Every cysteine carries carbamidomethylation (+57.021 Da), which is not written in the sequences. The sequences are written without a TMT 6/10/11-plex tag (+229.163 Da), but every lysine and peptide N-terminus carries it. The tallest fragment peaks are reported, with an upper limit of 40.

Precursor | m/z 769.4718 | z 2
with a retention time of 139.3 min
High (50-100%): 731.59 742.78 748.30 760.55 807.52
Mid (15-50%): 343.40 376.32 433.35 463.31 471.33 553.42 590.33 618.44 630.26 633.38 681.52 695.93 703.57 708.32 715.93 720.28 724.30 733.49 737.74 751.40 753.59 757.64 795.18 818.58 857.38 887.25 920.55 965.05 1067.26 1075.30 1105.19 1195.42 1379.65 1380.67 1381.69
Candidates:
- LQFISSGLSK | 0.99
Modifications: only the fixed ones
Molecular formula: C65[13C]8H122N14[15N]2O19
Calculated mass: 1536.9281 Da
Matched intensity: 44%
From protein: Aconitate hydratase, mitochondrial (ACO2, Q99798)
Protein positions: 108-117
Species: Homo sapiens
Order not fixed by the main ion series: G7-L8
Explained peaks: b1 343.40; y1 376.32; y2 463.31; b2 471.33; a3 590.33; b3 618.44; y4 633.38; a4 or y5-NH3 703.57; y5 720.28; b4 731.59; prec-H2O 2+ 760.55; y6 807.52; b5 818.58; y7 920.55; y9 1195.42

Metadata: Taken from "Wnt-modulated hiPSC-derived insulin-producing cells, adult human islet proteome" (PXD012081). Biological source: Homo sapiens. Sample conditions: run type: fraction series; material: hiPSC-derived pancreatic endocrine cells and adult pancreatic islets (mixed in TMT pool); extract: basic pH reversed-phase peptide fraction. The protease used was trypsin. Measured on Orbitrap Fusion (CID). Expect fragment mass errors of up to 0.5 m/z.